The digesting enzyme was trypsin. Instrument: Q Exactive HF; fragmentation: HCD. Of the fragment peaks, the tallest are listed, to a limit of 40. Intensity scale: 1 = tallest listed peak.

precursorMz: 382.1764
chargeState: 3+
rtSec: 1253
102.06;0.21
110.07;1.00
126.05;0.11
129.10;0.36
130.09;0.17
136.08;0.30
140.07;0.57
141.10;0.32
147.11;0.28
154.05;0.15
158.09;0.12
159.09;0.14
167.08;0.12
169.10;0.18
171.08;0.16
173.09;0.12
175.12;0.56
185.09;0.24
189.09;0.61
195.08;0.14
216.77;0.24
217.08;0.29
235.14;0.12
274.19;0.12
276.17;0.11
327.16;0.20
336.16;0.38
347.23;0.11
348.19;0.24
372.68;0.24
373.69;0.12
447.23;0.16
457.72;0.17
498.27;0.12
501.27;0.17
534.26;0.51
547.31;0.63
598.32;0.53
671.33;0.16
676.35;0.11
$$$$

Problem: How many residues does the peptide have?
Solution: Its length is 10 residues.

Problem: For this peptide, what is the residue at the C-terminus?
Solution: Arginine, written R.

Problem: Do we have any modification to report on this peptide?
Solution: No modification to report.

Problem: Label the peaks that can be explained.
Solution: 110.07 immonium H, 175.12 y1, 534.26 y5, 336.16 y6++, 102.06 a1, 327.16 y6-H2O++, 457.72 y8++, 671.33 y6, 447.23 y4, 159.09 immonium W, 158.09 y1-NH3

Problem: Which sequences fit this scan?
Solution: ETGWHSSGQR (confidence 99%)

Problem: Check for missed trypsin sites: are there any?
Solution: None present.

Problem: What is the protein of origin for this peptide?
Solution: Synaptoporin (SYNPR, Q8TBG9), residues 200 to 209.

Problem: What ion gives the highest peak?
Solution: The signal at m/z 110.07 is annotated immonium H: the immonium ion of histidine.

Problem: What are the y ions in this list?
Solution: y1, y4, y5, y6 and y8.